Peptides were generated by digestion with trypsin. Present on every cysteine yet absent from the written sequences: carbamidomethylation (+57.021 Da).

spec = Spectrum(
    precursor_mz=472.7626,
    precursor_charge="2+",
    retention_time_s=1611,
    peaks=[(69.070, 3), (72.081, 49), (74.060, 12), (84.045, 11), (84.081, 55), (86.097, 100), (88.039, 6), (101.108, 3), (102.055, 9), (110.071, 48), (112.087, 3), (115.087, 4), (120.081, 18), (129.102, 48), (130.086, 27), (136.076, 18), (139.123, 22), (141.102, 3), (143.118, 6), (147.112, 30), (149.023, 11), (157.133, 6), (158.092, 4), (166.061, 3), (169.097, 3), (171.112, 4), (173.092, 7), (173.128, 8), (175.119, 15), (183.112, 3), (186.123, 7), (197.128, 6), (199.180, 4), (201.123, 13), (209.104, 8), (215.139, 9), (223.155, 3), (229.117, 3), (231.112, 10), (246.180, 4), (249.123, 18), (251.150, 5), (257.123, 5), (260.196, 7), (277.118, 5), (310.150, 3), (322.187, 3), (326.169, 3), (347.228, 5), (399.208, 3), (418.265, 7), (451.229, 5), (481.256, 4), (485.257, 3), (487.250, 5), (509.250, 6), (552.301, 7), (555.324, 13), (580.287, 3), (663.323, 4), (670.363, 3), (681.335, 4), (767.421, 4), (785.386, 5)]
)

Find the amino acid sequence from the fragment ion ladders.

Precursor neutral mass is 943.511 Da (m/z 472.7626, charge state 2+).

Starting from water plus a proton (19.018), the y series reads from the C-terminus:
y1 147.112: +128.094 = K
y2 246.180: +99.068 = V
y3 347.228: +101.048 = T
y4 418.265: +71.037 = A
y5 555.324: +137.059 = H
From the end of the y ladder to the whole peptide (MH+): 389.19 = an unresolved gap

So far the sequence reads <gap 389.19>HATVK, with masses in place of the unread parts.

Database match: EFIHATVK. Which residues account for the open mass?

EFI accounts for the 389.19 gap (calc. 389.195).
The whole peptide comes to 943.513 Da, against 943.511 measured.

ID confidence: 0.99
Interpreted peaks: 86.097: L/I immonium, 84.081: K-17 immonium, 72.081: V immonium, 129.102: y1-18, 110.071: H immonium, 147.112: y1, 130.086: y1-17, 249.123: a2, 120.081: F immonium, 555.324: y5, 201.123: y4-17^2, 74.060: T immonium, 84.045: E-18 immonium, 102.055: a1, 209.104: internal HA, 173.092: internal AT, 418.265: y4, 509.250: b4-18, 277.118: b2, 251.150: internal IH, 347.228: y3, 246.180: y2, 681.335: b6-18, 580.287: b5-18, 223.155: internal IH-28, 101.108: K immonium, 322.187: internal IHA, 310.150: internal HAT